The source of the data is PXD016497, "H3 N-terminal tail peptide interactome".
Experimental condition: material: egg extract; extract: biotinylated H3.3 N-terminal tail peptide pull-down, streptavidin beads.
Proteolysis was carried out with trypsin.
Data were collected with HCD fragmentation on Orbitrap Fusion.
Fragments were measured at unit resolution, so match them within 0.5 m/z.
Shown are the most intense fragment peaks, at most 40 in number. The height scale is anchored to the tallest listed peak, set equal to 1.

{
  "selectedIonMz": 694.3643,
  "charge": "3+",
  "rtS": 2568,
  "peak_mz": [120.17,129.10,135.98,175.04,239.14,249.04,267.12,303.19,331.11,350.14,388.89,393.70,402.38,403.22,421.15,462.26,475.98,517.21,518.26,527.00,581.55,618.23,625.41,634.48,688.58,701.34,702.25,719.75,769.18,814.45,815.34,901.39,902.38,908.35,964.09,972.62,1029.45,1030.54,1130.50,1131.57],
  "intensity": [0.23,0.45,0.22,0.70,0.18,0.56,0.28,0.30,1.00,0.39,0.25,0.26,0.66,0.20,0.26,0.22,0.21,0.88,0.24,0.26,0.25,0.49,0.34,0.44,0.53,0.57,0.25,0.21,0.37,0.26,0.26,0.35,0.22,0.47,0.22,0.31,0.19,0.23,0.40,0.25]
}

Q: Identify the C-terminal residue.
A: Arginine, symbol R.

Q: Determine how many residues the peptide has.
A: 18 amino acid residues.

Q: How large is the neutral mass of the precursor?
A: Neutral mass: 2080.071 Da; formula: (m/z − 1.00728) × 3.

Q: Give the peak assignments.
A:
ion	m/z
y1 +R	175.04
y2 +K	303.19
y6	701.34
y7 +I	814.45
y8 +S	901.39
y9 +Q	1029.45
y10 +T	1130.50
y16++	908.35
y17++ +E	972.62
b2 +HE	267.12
b9++	527.00
b11++ +QS	634.48
b13++ +IG	719.75
b14++ +V	769.18
b2-H2O	249.04
b11-H2O++	625.41
a2	239.14
prec-H2O+++	688.58
Imm-F	120.17
y6 isotope	702.25
y8 isotope	902.38
y10 isotope	1131.57

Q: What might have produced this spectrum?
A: HEEAISHFTQSIGVIEKR
Conf.: confident, 99%

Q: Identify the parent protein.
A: Histone-binding protein N1/N2 (P06180), residues 415 to 432 (other genes whose proteins hold it: 3).

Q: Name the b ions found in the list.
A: b2, b9, b11, b13 and b14.

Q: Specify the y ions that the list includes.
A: y1, y2, y6, y7, y8, y9, y10, y16 and y17.

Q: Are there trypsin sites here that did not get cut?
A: The sequence shows 1: after K17.